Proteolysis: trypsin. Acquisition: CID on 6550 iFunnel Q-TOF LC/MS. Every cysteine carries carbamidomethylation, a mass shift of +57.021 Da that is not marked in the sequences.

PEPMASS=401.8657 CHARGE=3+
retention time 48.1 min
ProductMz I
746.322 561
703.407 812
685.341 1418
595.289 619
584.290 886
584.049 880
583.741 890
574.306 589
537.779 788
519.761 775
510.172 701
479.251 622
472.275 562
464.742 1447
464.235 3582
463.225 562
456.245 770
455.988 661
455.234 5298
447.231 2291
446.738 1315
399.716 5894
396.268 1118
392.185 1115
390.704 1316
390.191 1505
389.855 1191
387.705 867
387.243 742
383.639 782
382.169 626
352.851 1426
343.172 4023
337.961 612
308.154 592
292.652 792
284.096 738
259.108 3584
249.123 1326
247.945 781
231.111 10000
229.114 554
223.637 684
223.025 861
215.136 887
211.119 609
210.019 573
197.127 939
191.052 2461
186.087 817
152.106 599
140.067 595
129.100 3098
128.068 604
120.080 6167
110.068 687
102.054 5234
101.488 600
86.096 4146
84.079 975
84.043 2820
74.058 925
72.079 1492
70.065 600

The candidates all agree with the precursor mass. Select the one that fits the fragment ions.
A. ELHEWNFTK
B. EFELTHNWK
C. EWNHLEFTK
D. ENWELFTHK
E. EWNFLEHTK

Candidate B. Tally of matched b and y ions: 1 for A, 8 for B, 2 for C, 2 for D and 2 for E.

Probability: 99%
Marked peaks:
immonium E-H2O 84.043
immonium K-NH3 84.079
immonium L/I 86.096
a1 102.054
immonium F 120.080
internal LT-H2O 197.127
internal LT 215.136
a2 249.123
b2-H2O 259.108
y4(2+) 292.652
y5(2+) 343.172
y6-H2O(2+) 390.704
y6(2+) 399.716
y3 447.231
y7-H2O(2+) 455.234
y7(2+) 464.235
y8(2+) 537.779
y4 584.290
y5 685.341